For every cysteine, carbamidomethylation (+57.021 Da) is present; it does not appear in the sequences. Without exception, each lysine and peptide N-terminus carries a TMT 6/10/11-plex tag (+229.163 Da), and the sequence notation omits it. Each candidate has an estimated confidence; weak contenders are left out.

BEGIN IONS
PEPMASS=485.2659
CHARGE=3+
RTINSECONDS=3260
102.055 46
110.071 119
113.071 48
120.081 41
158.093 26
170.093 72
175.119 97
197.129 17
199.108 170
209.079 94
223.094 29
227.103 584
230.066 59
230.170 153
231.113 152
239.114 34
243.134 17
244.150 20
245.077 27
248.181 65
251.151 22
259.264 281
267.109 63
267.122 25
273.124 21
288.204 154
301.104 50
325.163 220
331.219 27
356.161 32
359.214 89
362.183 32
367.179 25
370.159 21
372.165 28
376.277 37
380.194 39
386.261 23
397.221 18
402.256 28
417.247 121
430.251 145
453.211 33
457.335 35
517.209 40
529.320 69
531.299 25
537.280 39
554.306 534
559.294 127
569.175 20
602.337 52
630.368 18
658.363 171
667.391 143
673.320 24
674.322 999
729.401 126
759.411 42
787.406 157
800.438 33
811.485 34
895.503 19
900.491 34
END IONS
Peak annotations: 175.119 is y1 +R; 288.204 is y2 +L; 417.247 is y3 +E; 554.306 is y4 +H; 667.391 is y5 +I; 895.503 is y7 +DI; 359.214 is b1 +E; 430.251 is b2 +A; 559.294 is b3 +E; 674.322 is b4 +D; 787.406 is b5 +I; 900.491 is b6 +I; 158.093 is y1-NH3; 537.280 is y4-NH3; 331.219 is a1; 402.256 is a2; 531.299 is a3; 759.411 is a5; 239.114 is internal HE-CO; 243.134 is internal EL; 245.077 is internal ED; 251.151 is internal IH; 267.109 is internal HE; 362.183 is internal IHE-H2O; 380.194 is internal IHE; 102.055 is imm E; 110.071 is imm H; 230.170 is tag ion
Candidate peptides:
#1 EAEDIIHELR: near certain, 99%
Modifications: only the fixed ones; Calculated mass: 1452.7775 Da; Matched intensity: 55%; Cleavages seen: 9 of 9; Source protein: Putative endonuclease MutS2 (mutSB, P94545); Neutral mass: 1452.776 Da; Stretches of unproven order: none

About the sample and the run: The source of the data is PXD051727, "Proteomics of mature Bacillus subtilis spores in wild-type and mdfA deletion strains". The material is from Bacillus subtilis PY79. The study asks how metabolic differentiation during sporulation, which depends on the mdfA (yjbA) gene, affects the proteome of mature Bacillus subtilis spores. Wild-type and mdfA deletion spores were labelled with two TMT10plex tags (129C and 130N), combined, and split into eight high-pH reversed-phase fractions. The sample: strain: PY79; material: mature spores; extract: high pH reversed-phase peptide fraction; fraction: 1. The protein sample was treated with trypsin for digestion. MS used: Orbitrap Fusion.